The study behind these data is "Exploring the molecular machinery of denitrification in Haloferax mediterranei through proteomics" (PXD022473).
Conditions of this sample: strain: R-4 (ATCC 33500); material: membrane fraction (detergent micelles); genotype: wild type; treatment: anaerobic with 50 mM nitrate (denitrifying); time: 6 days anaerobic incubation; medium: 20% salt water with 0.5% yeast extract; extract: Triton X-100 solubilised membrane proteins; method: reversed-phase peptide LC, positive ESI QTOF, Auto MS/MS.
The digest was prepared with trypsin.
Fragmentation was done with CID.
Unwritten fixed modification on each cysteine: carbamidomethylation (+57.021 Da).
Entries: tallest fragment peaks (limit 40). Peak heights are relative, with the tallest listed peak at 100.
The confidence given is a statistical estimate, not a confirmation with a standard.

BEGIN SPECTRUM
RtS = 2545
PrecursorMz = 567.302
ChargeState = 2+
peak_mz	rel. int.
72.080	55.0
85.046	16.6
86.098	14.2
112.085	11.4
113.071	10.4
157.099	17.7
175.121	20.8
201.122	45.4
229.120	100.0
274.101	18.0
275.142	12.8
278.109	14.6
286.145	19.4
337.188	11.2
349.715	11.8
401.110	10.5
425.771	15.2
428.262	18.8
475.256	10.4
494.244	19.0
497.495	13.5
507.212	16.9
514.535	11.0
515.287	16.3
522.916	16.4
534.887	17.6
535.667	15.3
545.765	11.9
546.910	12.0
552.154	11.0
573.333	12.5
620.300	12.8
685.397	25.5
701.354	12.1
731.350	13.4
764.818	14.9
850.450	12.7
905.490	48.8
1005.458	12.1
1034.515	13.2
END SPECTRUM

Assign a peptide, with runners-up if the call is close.
- VEGYGLSGPVR: 0.99

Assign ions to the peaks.
72.080 immonium V; 86.098 immonium L/I; 175.121 y1; 201.122 a2; 229.120 b2; 286.145 b3; 428.262 y4; 515.287 y5; 685.397 y7; 905.490 y9; 1034.515 y10